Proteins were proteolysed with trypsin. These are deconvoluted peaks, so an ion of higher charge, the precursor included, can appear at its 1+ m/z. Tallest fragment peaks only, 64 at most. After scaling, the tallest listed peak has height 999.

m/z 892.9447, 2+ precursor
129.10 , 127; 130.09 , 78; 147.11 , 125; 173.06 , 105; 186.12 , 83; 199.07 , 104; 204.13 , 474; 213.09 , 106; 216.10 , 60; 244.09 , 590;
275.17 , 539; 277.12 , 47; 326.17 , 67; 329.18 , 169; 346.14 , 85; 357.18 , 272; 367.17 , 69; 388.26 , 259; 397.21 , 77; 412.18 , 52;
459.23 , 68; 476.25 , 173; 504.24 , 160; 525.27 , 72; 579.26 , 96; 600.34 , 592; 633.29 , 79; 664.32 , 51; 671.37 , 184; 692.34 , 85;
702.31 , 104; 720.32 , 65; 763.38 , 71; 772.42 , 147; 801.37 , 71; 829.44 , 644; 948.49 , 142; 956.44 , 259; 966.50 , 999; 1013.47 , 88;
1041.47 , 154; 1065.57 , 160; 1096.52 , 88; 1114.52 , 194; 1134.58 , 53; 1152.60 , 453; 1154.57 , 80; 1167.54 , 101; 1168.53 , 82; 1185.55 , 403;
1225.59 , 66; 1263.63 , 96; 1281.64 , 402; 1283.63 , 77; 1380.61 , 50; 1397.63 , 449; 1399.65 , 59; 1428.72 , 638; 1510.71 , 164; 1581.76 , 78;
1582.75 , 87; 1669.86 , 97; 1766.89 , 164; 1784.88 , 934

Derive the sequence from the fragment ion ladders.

The neutral mass of the precursor (m/z 892.9447, 2+) is 1783.875 Da.

y ladder as read from the C-terminus, with water plus a proton (19.018) as the base:
y1 147.11: +128.09 = K
y2 204.13: +57.02 = G
y3 275.17: +71.04 = A
y4 388.26: +113.09 = L/I
y6 600.34: +212.08 = a gap that could be D + P
y7 671.37: +71.03 = A
y8 772.42: +101.05 = T
y9 829.44: +57.02 = G
y10 966.50: +137.06 = H
y11 1065.57: +99.07 = V
y12 1152.60: +87.03 = S
y13 1281.64: +129.04 = E
y14 1428.72: +147.08 = F
y(n) 1669.86: +241.14 = a gap that could be L/I + Q
Beyond the last y ion, up to the whole peptide (MH+): 115.02 = possibly D

The b-ion series, read from the N-terminus, with a start of 1.007 (one proton):
b2 173.06: +172.05 = a gap that could be D + G
b3 244.09: +71.03 = A
b4 357.18: +113.09 = L/I
b5 504.24: +147.06 = F
b6 633.29: +129.05 = E
b7 720.32: +87.03 = S
b9 956.44: +236.12 = a gap that could be H + V
b10 1013.47: +57.03 = G
b11 1114.52: +101.05 = T
b12 1185.55: +71.03 = A
b14 1397.63: +212.08 = a gap that could be D + P
b15 1510.71: +113.08 = L/I
b16 1581.76: +71.05 = A
Spacing between the final b ion and MH+ minus water: 185.11 = a gap that could be G + K

b 173.06 plus y 1669.86 differs from the neutral mass plus two protons by 57.03 = G

These singly charged ions give only part of the sequence: (115.02 Da)GALFESVHGTA(212.08 Da)LAGK. I and L are not distinguished.

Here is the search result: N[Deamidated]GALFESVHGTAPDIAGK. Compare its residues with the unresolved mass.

115.02: N[Deamidated], 115.027 by calculation
212.08: PD, 212.080 by calculation
Total: 1783.874 Da calculated, 1783.875 Da from the precursor.

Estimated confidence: 99%
Marked peaks: y1-H2O (129.10), y1-NH3 (130.09), y1 (147.11), b2 (173.06), y2-H2O (186.12), y2 (204.13), PD internal (213.09), a3 (216.10), b3 (244.09), y3 (275.17), FE internal (277.12), PDI internal (326.17), a4 (329.18), b4 (357.18), HGTA internal (367.17), y4 (388.26), APDI internal (397.21), a5 (476.25), b5 (504.24), y6 (600.34), b6 (633.29), y7 (671.37), b7-H2O (702.31), b7 (720.32), y8 (772.42), b8-H2O (801.37), y9 (829.44), y10-H2O (948.49), b9 (956.44), y10 (966.50), b10 (1013.47), y11 (1065.57), b11-H2O (1096.52), b11 (1114.52), y12-H2O (1134.58), y12 (1152.60), b12-H2O (1167.54), b12-NH3 (1168.53), b12 (1185.55), y13-H2O (1263.63), y13 (1281.64), b14-NH3 (1380.61), b14 (1397.63), y14 (1428.72), b15 (1510.71), b16 (1581.76), y17 (1669.86), precursor (1784.88)